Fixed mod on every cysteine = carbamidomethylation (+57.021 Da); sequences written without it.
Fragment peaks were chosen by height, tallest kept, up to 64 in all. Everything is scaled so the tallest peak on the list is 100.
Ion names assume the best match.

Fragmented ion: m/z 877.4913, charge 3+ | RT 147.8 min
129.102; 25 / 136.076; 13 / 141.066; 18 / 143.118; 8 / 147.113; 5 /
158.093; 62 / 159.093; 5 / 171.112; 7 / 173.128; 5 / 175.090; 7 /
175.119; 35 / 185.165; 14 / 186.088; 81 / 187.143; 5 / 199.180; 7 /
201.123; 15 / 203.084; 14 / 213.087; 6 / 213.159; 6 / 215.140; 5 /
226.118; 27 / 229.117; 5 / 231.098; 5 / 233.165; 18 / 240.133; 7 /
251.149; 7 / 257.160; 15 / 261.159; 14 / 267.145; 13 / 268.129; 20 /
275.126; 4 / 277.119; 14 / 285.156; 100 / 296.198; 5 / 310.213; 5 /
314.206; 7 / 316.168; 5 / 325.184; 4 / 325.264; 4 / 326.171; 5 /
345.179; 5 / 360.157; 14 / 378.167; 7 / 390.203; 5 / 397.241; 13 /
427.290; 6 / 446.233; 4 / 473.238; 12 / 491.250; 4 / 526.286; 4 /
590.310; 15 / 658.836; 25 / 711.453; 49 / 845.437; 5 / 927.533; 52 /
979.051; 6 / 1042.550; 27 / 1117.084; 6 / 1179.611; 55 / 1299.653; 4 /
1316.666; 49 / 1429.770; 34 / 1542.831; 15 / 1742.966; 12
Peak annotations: 285.156 is b3; 186.088 is b2; 158.093 is a2; 1179.611 is y10; 927.533 is y8; 1316.666 is y11; 711.453 is y6; 175.119 is y1; 1429.770 is y12; 1042.550 is y9; 658.836 is y11 2+; 268.129 is b3-NH3; 233.165 is LF-CO internal; 590.310 is y10 2+; 1542.831 is y13; 257.160 is a3; 201.123 is IS internal; 360.157 is FET-H2O internal; 261.159 is LF internal; 185.165 is VL-CO internal; 277.119 is FE internal; 267.145 is b3-H2O; 1742.966 is y15; 143.118 is AV-CO internal; 378.167 is FET internal; 171.112 is AV internal; 314.206 is ISL internal; 251.149 is IH internal; 213.159 is VL internal; 1117.084 is y19 2+; 979.051 is y17 2+; 213.087 is ET-H2O internal; 427.290 is ISLI internal; 390.203 is LFE internal; 296.198 is ISL-H2O internal; 215.140 is TI internal; 187.143 is TI-CO internal; 173.128 is IS-CO internal; 231.098 is ET internal; 275.126 is HH internal; 491.250 is LFET internal; 1299.653 is y11-NH3
Sequences that fit:
1. NAVLFETISLIIHHDSEPNLLVR (high)
Mods: none
Explained intensity: 81%
Bonds covered: 13 of 22
Source protein: AP-2 complex subunit alpha (AP2A2, A0ABI7W4J1)

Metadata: Species sampled: Felis catus. Sample details: material: brain tissue; health: healthy. The digestion used trypsin. MS instrument: Q Exactive HF | fragmentation: HCD.